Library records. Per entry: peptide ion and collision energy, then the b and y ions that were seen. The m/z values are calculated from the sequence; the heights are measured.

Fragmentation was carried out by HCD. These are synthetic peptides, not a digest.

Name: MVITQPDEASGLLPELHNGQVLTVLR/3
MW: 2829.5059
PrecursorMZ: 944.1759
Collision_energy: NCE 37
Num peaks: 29
175.119 156 y(1)+
231.116 999 b(2)+
288.203 83 y(2)+
344.200 194 b(3)+
387.271 42 y(3)+
445.248 109 b(4)+
488.319 87 y(4)+
568.830 117 y(10)++
573.307 21 b(5)+
601.403 115 y(5)+
625.372 51 y(11)++
689.894 24 y(12)++
700.472 73 y(6)+
738.420 302 y(13)++
794.962 114 y(14)++
828.530 40 y(7)+
880.015 35 y(16)++
885.552 238 y(8)+
923.531 24 y(17)++
959.049 48 y(18)++
999.595 331 y(9)+
1129.611 47 y(21)++
1136.653 315 y(10)+
1249.738 141 y(11)+
1378.780 51 y(12)+
1475.833 959 y(13)+
1588.917 139 y(14)+
1759.022 29 y(16)+
1846.055 29 y(17)+

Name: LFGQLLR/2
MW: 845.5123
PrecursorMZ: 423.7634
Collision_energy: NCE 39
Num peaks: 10
175.119 340 y(1)+
261.160 43 b(2)+
288.203 68 y(2)+
318.181 8 b(3)+
401.287 99 y(3)+
446.240 33 b(4)+
529.346 75 y(4)+
559.324 6 b(5)+
586.367 999 y(5)+
733.436 427 y(6)+

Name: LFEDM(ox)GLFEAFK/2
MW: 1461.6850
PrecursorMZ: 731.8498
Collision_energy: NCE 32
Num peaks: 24
147.113 336 y(1)+
261.160 999 b(2)+
294.181 490 y(2)+
365.218 562 y(3)+
390.202 118 b(3)+
479.739 42 y(8)++
494.261 439 y(4)+
505.229 113 b(4)+
537.252 42 y(9)++
601.774 18 y(10)++
641.329 792 y(5)+
652.265 18 b(5)+
675.308 118 y(11)++
709.286 117 b(6)+
754.413 160 y(6)+
811.435 723 y(7)+
822.370 34 b(7)+
958.470 284 y(8)+
969.439 9 b(8)+
1073.497 551 y(9)+
1098.481 14 b(9)+
1169.518 8 b(10)+
1202.540 623 y(10)+
1349.608 96 y(11)+

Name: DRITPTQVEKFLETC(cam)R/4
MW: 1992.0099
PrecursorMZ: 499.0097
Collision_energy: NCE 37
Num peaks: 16
175.119 649 y(1)+
272.135 189 b(2)+
335.150 84 y(2)+
385.219 245 b(3)+
436.197 476 y(3)+
477.247 205 y(7)++
486.267 999 b(4)+
565.240 575 y(4)+
591.303 120 y(9)++
655.332 84 y(10)++
678.324 511 y(5)+
684.367 111 b(6)+
812.426 75 b(7)+
825.392 548 y(6)+
953.487 149 y(7)+
1082.530 149 y(8)+

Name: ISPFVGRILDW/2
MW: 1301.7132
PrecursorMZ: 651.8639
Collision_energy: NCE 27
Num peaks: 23
201.123 61 b(2)+
205.097 55 y(1)+
320.124 87 y(2)+
433.208 8 y(3)+
435.763 3 b(8)++
445.245 10 b(4)+
503.279 9 y(8)++
544.313 14 b(5)+
546.292 4 y(4)+
549.819 4 b(10)++
551.806 999 y(9)++
595.322 80 y(10)++
601.334 1 b(6)+
702.393 9 y(5)+
757.436 10 b(7)+
759.415 155 y(6)+
858.483 177 y(7)+
870.520 24 b(8)+
983.604 47 b(9)+
1005.552 90 y(8)+
1098.631 36 b(10)+
1102.604 139 y(9)+
1189.636 29 y(10)+

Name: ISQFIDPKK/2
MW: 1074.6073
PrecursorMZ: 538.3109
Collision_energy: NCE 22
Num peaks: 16
147.113 161 y(1)+
201.123 325 b(2)+
275.208 20 y(2)+
329.182 149 b(3)+
372.261 999 y(3)+
438.253 734 y(7)++
476.250 208 b(4)+
481.769 871 y(8)++
487.287 268 y(4)+
589.334 113 b(5)+
600.372 320 y(5)+
704.361 400 b(6)+
747.440 542 y(6)+
875.499 277 y(7)+
929.509 50 b(8)+
962.531 297 y(8)+

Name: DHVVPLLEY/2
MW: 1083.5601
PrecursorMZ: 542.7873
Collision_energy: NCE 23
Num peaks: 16
182.081 850 y(1)+
253.093 23 b(2)+
274.645 10 b(5)++
311.124 308 y(2)+
331.187 26 b(6)++
352.162 117 b(3)+
387.729 307 b(7)++
424.208 63 y(3)+
451.230 578 b(4)+
452.250 397 b(8)++
537.292 6 y(4)+
548.283 42 b(5)+
634.345 149 y(5)+
661.367 694 b(6)+
774.451 999 b(7)+
903.493 914 b(8)+

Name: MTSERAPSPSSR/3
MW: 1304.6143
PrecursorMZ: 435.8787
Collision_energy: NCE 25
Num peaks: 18
175.119 8 y(1)+
223.622 35 y(4)++
233.095 82 b(2)+
262.151 3 y(2)+
315.664 11 y(6)++
338.658 7 b(6)++
349.183 13 y(3)+
429.233 27 y(8)++
430.700 10 b(8)++
446.236 86 y(4)+
493.754 46 y(9)++
533.268 28 y(5)+
537.270 944 y(10)++
587.794 999 y(11)++
630.321 22 y(6)+
676.308 15 b(6)+
701.358 9 y(7)+
860.393 9 b(8)+

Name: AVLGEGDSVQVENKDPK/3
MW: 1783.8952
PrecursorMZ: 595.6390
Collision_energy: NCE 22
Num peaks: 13
147.113 18 y(1)+
171.113 310 b(2)+
244.166 313 y(2)+
284.197 79 b(3)+
341.218 17 b(4)+
470.261 17 b(5)+
572.304 57 y(10)++
658.328 90 y(12)++
722.849 76 y(13)++
729.341 14 b(8)+
751.360 612 y(14)++
771.376 99 b(15)++
807.902 999 y(15)++

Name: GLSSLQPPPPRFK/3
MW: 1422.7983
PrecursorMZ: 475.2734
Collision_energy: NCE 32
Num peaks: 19
147.113 18 y(1)+
171.113 215 b(2)+
258.145 33 b(3)+
294.181 8 y(2)+
322.698 92 y(5)++
345.177 7 b(4)+
371.224 247 y(6)++
419.750 571 y(7)++
450.282 10 y(3)+
458.261 11 b(5)+
547.335 115 y(4)+
583.838 6 y(10)++
586.320 19 b(6)+
627.354 53 y(11)++
644.388 364 y(5)+
683.372 5 b(7)+
741.441 412 y(6)+
838.493 999 y(7)+
966.552 21 y(8)+

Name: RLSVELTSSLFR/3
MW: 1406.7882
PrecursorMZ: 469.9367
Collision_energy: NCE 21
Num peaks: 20
175.119 39 y(1)+
261.655 12 y(4)++
293.171 66 b(5)++
305.171 107 y(5)++
322.187 144 y(2)+
349.713 99 b(6)++
355.695 143 y(6)++
357.224 14 b(3)+
400.237 300 b(7)++
412.237 62 y(7)++
435.271 204 y(3)+
456.293 187 b(4)+
522.303 502 y(4)+
585.336 999 b(5)+
609.336 929 y(5)+
698.420 743 b(6)+
710.383 481 y(6)+
799.467 148 b(7)+
823.467 83 y(7)+
886.499 39 b(8)+

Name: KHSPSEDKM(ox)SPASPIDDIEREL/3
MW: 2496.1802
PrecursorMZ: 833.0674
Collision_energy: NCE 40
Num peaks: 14
132.102 85 y(1)+
266.161 603 b(2)+
353.193 279 b(3)+
417.246 504 y(3)+
546.288 360 y(4)+
659.372 999 y(5)+
774.399 903 y(6)+
781.348 152 b(7)+
889.426 498 y(7)+
1002.510 191 y(8)+
1099.563 680 y(9)+
1186.595 272 y(10)+
1257.632 146 y(11)+
1354.685 233 y(12)+

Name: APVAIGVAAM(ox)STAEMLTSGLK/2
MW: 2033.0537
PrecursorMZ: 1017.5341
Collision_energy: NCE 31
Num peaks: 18
147.113 250 y(1)+
169.097 303 b(2)+
260.197 105 y(2)+
268.166 700 b(3)+
339.203 999 b(4)+
404.250 122 y(4)+
452.287 235 b(5)+
505.298 152 y(5)+
509.308 366 b(6)+
608.377 219 b(7)+
679.414 168 b(8)+
749.423 131 y(7)+
949.502 151 y(9)+
1050.550 130 y(10)+
1137.582 160 y(11)+
1355.655 326 y(13)+
1426.692 475 y(14)+
1582.781 539 y(16)+